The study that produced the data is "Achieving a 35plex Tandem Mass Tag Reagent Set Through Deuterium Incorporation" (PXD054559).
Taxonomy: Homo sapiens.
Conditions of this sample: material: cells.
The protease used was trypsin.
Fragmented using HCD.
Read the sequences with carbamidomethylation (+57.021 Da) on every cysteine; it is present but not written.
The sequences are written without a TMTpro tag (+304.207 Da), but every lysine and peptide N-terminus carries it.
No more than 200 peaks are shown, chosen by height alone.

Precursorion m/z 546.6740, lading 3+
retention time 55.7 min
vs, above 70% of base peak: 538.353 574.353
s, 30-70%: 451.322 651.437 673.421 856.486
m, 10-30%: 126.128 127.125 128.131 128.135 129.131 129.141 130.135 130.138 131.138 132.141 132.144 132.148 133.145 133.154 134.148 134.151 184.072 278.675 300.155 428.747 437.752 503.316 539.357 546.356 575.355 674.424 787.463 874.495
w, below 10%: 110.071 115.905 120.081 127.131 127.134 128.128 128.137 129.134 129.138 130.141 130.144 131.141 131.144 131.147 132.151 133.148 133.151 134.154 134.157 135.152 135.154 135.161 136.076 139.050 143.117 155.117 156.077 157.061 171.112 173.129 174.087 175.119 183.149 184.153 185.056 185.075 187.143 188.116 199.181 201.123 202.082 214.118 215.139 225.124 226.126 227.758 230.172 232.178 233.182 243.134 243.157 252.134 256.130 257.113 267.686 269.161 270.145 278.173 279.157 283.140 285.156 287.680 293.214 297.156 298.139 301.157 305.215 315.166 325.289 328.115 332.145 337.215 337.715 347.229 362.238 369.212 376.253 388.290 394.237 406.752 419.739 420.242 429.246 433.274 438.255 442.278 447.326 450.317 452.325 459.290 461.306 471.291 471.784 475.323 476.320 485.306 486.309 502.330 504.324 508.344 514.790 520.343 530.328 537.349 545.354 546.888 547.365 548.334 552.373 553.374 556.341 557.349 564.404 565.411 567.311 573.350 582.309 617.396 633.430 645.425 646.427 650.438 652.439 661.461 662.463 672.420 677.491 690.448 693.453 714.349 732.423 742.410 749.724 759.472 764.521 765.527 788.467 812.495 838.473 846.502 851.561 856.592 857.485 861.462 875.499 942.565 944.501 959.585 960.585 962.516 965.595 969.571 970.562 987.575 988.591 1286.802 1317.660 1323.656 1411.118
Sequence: PTAVNSLISK 99%
Theoretical neutral mass: 1637.0009 Da
Mass error: -0.4 ppm
Bond coverage: 8 of 9
Observed mass: 1637.000 Da
Labelled peaks: 126.128 tag reporter, 127.125 tag reporter, 127.131 tag reporter, 127.134 tag reporter, 128.128 tag reporter, 128.131 tag reporter, 128.135 tag reporter, 128.137 tag reporter, 129.131 tag reporter, 129.134 tag reporter, 129.138 tag reporter, 129.141 tag reporter, 130.135 tag reporter, 130.138 tag reporter, 130.141 tag reporter, 130.144 tag reporter, 131.138 tag reporter, 131.141 tag reporter, 131.144 tag reporter, 131.147 tag reporter, 132.141 tag reporter, 132.144 tag reporter, 132.148 tag reporter, 132.151 tag reporter, 133.145 tag reporter, 133.148 tag reporter, 133.151 tag reporter, 133.154 tag reporter, 134.148 tag reporter, 134.151 tag reporter, 134.154 tag reporter, 134.157 tag reporter, 135.152 tag reporter, 135.154 tag reporter, 135.161 tag reporter, 143.117 internal-AV-CO, 171.112 internal-AV, 173.129 internal-SL-CO, 174.087 internal-NS-CO, 184.072 internal-NS-H2O, 185.075 internal-NS-H2O 13C, 201.123 internal-SL, 202.082 internal-NS, 214.118 internal-VN, 285.156 internal-AVN, 297.156 internal-NSL-H2O, 305.215 cleaved tag, 315.166 internal-NSL, 451.322 y(1)+, 452.325 y(1)+ 13C, 475.323 a(2)+, 485.306 b(2)-H2O+, 486.309 b(2)-H2O+ 13C, 503.316 b(2)+, 504.324 b(2)+ 13C, 520.343 y(2)-H2O+, 538.353 y(2)+, 539.357 y(2)+ 13C, 556.341 b(3)-H2O+, 557.349 b(3)-H2O+ 13C, 574.353 b(3)+, 575.355 b(3)+ 13C, 633.430 y(3)-H2O+, 645.425 a(4)+, 646.427 a(4)+ 13C, 651.437 y(3)+, 652.439 y(3)+ 13C, 673.421 b(4)+, 674.424 b(4)+ 13C, 759.472 a(5)+, 764.521 y(4)+, 765.527 y(4)+ 13C, 787.463 b(5)+, 788.467 b(5)+ 13C, 846.502 a(6)+, 851.561 y(5)+, 856.486 b(6)-H2O+, 857.485 b(6)-H2O+ 13C, 874.495 b(6)+, 875.499 b(6)+ 13C, 959.585 a(7)+, 960.585 a(7)+ 13C, 965.595 y(6)+, 969.571 b(7)-H2O+, 970.562 b(7)-NH3+, 987.575 b(7)+